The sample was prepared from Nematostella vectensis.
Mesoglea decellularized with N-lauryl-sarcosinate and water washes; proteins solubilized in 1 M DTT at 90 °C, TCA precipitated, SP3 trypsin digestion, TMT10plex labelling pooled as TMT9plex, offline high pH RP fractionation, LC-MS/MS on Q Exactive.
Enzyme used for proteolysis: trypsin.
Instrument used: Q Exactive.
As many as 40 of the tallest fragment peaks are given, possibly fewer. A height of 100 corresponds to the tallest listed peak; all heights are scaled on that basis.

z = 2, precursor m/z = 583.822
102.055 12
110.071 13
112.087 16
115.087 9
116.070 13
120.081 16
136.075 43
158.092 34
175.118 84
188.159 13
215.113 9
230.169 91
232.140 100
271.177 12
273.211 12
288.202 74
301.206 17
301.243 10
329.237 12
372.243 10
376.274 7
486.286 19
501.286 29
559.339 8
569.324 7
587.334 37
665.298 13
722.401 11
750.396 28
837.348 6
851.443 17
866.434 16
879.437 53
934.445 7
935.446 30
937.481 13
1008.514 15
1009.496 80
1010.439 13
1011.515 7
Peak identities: 102.06 imm E, 112.09 imm R-NH3, 136.08 imm Y, 158.09 y1-NH3, 175.12 y1, 230.17 tag ion, 271.18 y2-NH3, 273.21 a1, 288.20 y2, 301.21 b1, 372.24 b2, 486.29 b3, 559.34 a4, 569.32 b4-H2O, 587.33 b4, 722.40 a5, 750.40 b5, 851.44 a6, 866.43 y7, 879.44 b6
Match: (+229.16)-AANTYELR
Assignment confidence: very high, 99%
Lower-ranked matches: n/a
Mods: a TMT 6/10/11-plex tag on the N-terminus
Monoisotopic mass: 1165.6294 Da
Intensity explained: 59%
Cleavages seen: 7 of 7
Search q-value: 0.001
Protein: Uncharacterized protein (NEMVEDRAFT_v1g239906, A7RQ40)
Protein positions: 117-124
Protein's organism: Nematostella vectensis
Observed mass: 1165.629 Da
Residues whose order the peaks leave open: none